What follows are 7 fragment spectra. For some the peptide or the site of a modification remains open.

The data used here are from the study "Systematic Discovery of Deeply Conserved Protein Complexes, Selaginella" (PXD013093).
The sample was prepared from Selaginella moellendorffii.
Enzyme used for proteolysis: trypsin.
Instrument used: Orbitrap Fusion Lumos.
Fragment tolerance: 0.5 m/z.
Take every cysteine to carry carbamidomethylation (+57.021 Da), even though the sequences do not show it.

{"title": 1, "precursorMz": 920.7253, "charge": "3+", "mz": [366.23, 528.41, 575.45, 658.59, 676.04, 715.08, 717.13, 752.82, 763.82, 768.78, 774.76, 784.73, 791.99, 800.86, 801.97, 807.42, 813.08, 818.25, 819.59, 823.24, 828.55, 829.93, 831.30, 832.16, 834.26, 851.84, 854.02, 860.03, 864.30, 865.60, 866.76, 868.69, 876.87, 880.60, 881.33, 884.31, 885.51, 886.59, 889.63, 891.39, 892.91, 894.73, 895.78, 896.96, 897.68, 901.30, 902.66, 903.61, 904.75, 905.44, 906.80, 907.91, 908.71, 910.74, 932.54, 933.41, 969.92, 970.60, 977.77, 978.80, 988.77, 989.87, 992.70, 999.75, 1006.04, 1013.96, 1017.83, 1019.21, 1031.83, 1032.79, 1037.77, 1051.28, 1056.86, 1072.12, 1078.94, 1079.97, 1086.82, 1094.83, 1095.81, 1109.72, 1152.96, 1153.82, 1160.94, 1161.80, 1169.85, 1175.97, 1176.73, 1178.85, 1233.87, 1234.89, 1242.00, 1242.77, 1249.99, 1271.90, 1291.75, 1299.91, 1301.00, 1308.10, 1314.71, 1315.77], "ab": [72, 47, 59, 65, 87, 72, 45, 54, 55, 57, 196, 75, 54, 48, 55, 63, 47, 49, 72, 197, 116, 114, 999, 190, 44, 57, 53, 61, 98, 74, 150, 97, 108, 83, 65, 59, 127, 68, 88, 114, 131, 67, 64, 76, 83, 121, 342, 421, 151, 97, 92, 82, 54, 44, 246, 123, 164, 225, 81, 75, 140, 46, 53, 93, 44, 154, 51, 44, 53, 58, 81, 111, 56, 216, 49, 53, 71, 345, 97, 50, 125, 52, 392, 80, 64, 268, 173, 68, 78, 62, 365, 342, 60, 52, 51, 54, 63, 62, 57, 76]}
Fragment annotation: none made
Candidates: no reliable match

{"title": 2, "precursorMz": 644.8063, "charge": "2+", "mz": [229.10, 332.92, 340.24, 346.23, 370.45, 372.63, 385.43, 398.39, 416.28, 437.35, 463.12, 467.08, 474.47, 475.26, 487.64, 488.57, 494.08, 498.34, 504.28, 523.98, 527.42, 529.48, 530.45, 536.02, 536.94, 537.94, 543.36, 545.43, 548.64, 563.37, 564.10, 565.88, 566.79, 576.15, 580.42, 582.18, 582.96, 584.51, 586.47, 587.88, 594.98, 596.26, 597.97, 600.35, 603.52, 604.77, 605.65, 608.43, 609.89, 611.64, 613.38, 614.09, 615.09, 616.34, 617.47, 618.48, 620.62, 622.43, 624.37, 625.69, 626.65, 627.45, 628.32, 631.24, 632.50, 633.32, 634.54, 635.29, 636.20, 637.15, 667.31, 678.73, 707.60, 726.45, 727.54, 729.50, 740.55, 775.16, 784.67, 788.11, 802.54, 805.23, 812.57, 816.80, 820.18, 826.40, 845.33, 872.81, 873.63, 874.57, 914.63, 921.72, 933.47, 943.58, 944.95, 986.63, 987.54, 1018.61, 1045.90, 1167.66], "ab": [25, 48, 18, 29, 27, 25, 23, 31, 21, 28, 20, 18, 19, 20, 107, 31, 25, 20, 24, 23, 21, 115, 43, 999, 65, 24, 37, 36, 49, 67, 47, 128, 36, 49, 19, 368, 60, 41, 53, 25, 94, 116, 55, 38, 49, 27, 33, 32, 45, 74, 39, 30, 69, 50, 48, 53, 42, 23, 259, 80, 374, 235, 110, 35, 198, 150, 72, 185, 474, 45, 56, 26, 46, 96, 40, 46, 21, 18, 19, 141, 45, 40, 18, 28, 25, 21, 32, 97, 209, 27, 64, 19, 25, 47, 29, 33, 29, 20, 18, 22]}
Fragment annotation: 346.23 -> y3 | 474.47 -> y4 | 726.45 -> y6 | 873.63 -> y7 | 986.63 -> y8 | 565.88 -> y10++ | 416.28 -> b5 | 563.37 -> b6 | 943.58 -> b9 | 398.39 -> b5-H2O | 545.43 -> b6-H2O | 636.20 -> parent-H2O++ | 727.54 -> y6 M+1 | 874.57 -> y7 M+1
Candidates:
  TGGSIFDHQGNR [0.80]

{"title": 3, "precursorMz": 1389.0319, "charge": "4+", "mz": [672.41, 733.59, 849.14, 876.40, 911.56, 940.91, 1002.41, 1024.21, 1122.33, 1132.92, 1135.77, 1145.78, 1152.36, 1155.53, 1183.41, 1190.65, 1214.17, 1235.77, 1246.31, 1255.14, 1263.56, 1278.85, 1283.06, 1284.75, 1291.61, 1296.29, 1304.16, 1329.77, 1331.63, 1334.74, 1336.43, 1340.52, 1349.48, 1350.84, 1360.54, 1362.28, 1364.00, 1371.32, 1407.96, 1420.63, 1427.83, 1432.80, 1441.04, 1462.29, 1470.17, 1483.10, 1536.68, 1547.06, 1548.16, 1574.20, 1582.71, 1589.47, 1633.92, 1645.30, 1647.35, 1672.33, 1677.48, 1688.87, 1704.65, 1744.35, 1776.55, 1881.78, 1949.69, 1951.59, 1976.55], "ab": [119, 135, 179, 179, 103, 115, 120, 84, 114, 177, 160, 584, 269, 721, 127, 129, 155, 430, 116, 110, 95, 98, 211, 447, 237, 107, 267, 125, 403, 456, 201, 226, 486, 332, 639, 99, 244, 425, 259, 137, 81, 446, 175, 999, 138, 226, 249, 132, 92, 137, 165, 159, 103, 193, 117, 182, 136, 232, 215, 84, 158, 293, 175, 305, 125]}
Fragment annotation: none made
Candidates: not identified

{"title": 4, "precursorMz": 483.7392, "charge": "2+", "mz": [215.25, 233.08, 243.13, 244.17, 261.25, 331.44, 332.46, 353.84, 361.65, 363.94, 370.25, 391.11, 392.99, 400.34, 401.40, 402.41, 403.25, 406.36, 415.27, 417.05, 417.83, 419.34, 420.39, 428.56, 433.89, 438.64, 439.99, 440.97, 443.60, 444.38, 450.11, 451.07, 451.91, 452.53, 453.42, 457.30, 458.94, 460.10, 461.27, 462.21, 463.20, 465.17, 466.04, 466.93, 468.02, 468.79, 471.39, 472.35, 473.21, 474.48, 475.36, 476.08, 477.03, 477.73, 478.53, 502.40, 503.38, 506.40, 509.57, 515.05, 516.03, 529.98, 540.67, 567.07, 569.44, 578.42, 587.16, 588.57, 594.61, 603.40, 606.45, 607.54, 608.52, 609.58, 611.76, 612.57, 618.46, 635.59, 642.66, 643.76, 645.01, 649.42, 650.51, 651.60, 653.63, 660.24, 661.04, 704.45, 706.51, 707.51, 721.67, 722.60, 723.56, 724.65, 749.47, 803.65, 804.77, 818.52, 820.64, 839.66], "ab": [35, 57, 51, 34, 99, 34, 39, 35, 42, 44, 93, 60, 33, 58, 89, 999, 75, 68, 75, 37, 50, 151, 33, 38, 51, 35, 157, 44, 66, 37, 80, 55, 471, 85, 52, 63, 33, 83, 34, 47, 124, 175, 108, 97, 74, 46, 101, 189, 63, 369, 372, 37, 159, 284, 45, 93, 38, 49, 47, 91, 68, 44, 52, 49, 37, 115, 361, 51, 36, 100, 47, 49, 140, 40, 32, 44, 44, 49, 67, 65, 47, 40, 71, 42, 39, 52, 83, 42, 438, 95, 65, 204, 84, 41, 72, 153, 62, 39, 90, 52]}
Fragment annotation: 502.40 -> y5 | 649.42 -> y6 | 706.51 -> y7 | 803.65 -> y8 | 402.41 -> y8++ | 261.25 -> b2 | 465.17 -> b4 | 749.47 -> b7 | 474.48 -> parent-H2O++ | 503.38 -> y5 M+1 | 707.51 -> y7 M+1 | 804.77 -> y8 M+1
Candidates:
  YPGM(ox)ANVAK [0.45]

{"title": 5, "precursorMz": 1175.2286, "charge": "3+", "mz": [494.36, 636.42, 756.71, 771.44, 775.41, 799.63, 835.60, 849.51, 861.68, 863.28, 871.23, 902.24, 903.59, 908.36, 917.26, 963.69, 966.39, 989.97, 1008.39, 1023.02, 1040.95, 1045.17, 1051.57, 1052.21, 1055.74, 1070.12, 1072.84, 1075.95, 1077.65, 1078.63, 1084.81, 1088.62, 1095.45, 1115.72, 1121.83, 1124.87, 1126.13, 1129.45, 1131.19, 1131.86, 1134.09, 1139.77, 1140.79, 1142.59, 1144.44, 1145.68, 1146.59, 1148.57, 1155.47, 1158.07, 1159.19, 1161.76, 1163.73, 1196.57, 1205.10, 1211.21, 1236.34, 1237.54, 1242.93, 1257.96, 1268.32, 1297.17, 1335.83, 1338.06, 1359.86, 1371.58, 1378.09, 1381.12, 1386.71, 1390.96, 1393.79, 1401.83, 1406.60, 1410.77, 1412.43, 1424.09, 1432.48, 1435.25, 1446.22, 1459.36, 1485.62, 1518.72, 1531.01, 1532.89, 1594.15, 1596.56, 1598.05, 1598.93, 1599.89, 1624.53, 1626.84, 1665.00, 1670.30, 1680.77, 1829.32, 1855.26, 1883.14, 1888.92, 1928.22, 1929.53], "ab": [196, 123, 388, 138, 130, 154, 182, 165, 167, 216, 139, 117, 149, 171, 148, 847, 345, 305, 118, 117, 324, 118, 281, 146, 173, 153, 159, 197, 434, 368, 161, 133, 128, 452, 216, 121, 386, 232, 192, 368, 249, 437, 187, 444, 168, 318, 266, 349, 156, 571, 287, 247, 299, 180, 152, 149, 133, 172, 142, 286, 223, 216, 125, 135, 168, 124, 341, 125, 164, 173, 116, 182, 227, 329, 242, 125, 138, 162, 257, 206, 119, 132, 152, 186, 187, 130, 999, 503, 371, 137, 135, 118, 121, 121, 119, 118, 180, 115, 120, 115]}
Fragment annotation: none made
Candidates: unknown

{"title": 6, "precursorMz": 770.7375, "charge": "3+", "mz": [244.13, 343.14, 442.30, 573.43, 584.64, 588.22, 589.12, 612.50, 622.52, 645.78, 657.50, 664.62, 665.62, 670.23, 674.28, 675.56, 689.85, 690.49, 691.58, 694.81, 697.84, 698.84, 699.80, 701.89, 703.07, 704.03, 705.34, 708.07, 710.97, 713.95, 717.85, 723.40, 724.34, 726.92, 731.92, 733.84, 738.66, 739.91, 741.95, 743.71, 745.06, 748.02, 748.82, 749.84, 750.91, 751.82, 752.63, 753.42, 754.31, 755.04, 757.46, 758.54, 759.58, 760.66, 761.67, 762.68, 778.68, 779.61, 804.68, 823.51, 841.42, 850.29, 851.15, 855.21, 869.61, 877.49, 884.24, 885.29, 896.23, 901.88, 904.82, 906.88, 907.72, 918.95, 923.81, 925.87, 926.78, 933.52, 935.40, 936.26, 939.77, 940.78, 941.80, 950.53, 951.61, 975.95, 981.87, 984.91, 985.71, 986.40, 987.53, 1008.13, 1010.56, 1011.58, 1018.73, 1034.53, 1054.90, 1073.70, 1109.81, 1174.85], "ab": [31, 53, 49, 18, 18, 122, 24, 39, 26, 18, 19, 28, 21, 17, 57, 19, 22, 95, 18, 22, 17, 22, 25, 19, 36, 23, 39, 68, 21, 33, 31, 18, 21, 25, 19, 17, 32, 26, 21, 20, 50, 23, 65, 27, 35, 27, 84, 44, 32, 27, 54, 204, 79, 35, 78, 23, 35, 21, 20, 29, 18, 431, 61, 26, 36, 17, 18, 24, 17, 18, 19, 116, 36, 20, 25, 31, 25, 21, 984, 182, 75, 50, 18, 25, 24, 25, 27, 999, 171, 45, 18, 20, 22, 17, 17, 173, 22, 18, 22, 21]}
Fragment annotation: 906.88 -> y16++ | 935.40 -> y17++ | 984.91 -> y18++ | 1034.53 -> y19++ | 244.13 -> b3 | 343.14 -> b4 | 442.30 -> b5 | 850.29 -> y7 or y15++
Candidates:
  DGAVVGLPVDDATLHFLEADKK [0.90]
Modifications: none
Theoretical neutral mass: 2309.1903 Da
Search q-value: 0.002

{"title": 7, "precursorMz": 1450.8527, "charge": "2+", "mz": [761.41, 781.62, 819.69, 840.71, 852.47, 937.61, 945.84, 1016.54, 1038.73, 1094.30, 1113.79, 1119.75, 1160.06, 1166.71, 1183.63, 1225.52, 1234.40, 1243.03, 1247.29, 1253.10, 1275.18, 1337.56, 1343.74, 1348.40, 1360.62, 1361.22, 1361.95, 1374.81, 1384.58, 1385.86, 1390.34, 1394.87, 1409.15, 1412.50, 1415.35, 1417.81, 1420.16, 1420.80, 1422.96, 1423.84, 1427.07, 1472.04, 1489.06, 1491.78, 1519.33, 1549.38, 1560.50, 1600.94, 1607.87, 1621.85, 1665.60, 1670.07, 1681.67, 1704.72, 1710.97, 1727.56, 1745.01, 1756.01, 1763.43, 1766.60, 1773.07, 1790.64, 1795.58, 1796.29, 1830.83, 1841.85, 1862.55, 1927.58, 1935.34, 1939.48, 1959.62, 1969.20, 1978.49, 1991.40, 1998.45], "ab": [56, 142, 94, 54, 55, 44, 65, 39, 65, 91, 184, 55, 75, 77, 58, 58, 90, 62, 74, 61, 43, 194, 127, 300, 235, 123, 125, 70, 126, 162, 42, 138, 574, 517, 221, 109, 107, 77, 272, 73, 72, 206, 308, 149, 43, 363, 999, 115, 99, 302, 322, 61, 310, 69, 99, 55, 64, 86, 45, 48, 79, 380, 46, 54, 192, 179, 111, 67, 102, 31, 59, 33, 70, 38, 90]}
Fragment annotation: none made
Candidates: no reliable match